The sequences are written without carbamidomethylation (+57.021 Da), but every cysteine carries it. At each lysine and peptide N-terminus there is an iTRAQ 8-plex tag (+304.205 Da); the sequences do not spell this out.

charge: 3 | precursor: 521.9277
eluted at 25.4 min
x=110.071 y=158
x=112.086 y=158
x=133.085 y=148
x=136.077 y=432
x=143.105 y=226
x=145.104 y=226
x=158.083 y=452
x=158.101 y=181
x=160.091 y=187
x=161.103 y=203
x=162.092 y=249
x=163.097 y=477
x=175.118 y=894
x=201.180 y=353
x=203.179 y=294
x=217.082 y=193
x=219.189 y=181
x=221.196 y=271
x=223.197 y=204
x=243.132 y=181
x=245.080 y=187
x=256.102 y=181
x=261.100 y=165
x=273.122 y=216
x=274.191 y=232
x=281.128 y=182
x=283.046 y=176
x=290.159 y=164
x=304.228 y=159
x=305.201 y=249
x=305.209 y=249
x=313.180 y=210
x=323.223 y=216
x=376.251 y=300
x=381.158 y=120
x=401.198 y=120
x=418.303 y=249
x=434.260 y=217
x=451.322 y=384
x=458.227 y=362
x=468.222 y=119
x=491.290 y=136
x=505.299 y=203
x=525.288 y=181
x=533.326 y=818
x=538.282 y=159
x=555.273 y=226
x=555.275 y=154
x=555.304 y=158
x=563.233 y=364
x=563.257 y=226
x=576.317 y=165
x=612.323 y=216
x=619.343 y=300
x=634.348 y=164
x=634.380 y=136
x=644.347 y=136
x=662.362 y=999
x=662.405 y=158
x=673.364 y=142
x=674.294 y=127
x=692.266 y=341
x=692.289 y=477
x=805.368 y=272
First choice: IDEPLEGSEDR
Posterior probability: 99%
Other contenders: -
Modifications: only the fixed ones | Calculated mass: 1562.7731 Da | Precursor error: -7.5 ppm | Matched intensity: 29% | Organism: Felis catus | Measured neutral mass: 1562.761 Da
What each peak is: {"immonium R-NH3": 112.086, "y1": 175.118, "y2-NH3": 273.122, "b1": 418.303, "b2": 533.326, "y5": 563.233, "a3": 634.380, "b3-H2O": 644.347, "b3": 662.362, "y6": 692.289, "y7": 805.368}

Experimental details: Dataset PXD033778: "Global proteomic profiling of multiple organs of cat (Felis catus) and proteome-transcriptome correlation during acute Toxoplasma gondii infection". organism=Felis catus. Conditions of this sample: time: 7 days post-infection. Digestion: trypsin. MS/MS acquired on TripleTOF 5600.